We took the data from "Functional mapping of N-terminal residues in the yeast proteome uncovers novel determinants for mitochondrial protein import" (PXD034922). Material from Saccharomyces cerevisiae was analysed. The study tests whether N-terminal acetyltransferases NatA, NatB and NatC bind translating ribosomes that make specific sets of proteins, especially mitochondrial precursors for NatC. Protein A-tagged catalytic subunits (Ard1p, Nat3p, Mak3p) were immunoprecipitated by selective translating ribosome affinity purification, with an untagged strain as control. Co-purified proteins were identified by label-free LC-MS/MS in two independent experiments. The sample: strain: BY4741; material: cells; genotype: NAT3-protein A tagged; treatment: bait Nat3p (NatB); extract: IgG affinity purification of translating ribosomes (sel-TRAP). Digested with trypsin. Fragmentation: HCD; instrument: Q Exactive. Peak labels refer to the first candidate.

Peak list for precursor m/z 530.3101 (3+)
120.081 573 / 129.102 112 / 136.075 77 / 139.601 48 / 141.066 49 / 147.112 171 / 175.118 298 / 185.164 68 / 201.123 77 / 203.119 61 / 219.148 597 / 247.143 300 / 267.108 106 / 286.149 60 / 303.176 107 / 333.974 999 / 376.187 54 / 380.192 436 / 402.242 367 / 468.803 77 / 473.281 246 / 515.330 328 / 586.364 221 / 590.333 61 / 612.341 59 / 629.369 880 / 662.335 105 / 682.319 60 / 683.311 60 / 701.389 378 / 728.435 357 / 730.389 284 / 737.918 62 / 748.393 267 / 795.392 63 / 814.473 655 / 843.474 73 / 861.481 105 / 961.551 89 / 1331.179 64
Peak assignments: [(175.118, "y1 +R"), (303.176, "y2 +Q"), (402.242, "y3 +V"), (515.330, "y4 +L"), (629.369, "y5 +N"), (728.435, "y6 +V"), (267.108, "b2 +EH"), (380.192, "b3 +I"), (590.333, "b5 +PL"), (748.393, "b7 +GT"), (861.481, "b8 +L"), (286.149, "y2-NH3"), (612.341, "y5-NH3"), (730.389, "b7-H2O"), (843.474, "b8-H2O")]
Potential peptides:
  EHIPLGTLVNLVQR [very high]
Mods: none
Formula: C71H121N21O20
Share of listed intensity explained: 42%
Cleavages seen: 10 of 13
From protein: SIR4-interacting protein SIF2 (SIF2, P38262)
Taxon: Saccharomyces cerevisiae
Precursor neutral mass: 1587.908 Da